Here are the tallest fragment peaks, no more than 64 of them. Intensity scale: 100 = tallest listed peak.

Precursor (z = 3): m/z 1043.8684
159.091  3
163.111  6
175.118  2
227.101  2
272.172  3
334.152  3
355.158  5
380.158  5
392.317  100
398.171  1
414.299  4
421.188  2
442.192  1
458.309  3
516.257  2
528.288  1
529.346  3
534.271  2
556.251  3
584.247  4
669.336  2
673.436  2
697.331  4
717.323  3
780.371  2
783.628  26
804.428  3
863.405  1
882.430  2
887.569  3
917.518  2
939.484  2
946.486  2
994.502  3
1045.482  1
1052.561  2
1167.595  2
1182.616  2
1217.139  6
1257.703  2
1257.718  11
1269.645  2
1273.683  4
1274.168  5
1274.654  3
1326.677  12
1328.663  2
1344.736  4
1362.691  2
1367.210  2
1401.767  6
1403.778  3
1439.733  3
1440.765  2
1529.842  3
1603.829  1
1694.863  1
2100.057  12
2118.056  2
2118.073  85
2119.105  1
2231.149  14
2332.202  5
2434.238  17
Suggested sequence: no peptide assigned
Neutral mass: 3128.583 Da

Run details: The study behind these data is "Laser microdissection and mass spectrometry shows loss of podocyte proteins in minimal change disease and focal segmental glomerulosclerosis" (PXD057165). Derived from Homo sapiens. Sample conditions: material: kidney glomeruli (laser-microdissected, FFPE biopsy); clinical group: minimal change disease. Proteins were digested with trypsin. Instrument used: Q Exactive.